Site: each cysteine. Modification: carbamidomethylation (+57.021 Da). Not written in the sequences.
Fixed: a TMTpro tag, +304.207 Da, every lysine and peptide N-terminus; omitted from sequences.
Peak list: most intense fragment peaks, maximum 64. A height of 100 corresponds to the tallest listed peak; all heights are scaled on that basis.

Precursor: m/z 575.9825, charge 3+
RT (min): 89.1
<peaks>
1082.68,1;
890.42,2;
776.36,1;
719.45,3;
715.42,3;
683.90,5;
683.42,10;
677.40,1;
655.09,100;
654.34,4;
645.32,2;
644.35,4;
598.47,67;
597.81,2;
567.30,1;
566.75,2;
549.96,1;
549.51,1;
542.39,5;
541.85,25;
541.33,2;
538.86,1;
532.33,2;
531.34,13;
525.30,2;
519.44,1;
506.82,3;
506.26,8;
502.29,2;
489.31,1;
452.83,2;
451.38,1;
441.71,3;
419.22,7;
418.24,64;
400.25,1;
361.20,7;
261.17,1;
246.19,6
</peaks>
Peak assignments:
y(2) +AR 246.19
y(3) +D 361.20
y(4) +G 418.24
y(5) +L 531.34
y(6) +L 644.35
y(7) +A 715.42
b(4) 719.45
b(6)^2+ +YE 506.26
b(7)^2+ +A 541.85
b(8)^2+ +L 598.47
b(9)^2+ +L 655.09
b(10)^2+ +G 683.42
b(2)-NH3 502.29
y(4) isotope 419.22
y(5) isotope 532.33
y(6) isotope 645.32
Rank 1: TLAEYEALLGDAR
Confidence in the match: 99%
Other possibilities: none in contention
PTMs: only the fixed ones; Molecular formula: C70[13C]7H125N17[15N]2O25; Matched intensity: 88%; Bond coverage: 7 of 12; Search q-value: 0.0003; Protein match: O-methyltransferase (KY5_6675, A0A291QJR9); Residues: 301-313; Taxon: Streptomyces formicae; Neutral mass: 1724.926 Da

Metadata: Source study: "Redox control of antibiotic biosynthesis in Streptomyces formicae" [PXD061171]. Taxonomy: Streptomyces formicae. Conditions of this sample: material: whole-cell biomass; medium: SFM agar; time: 5 days growth. Protease used: trypsin. Run on Orbitrap Eclipse, fragmented with CID. Fragment masses are of low resolution, good to about 0.5 m/z.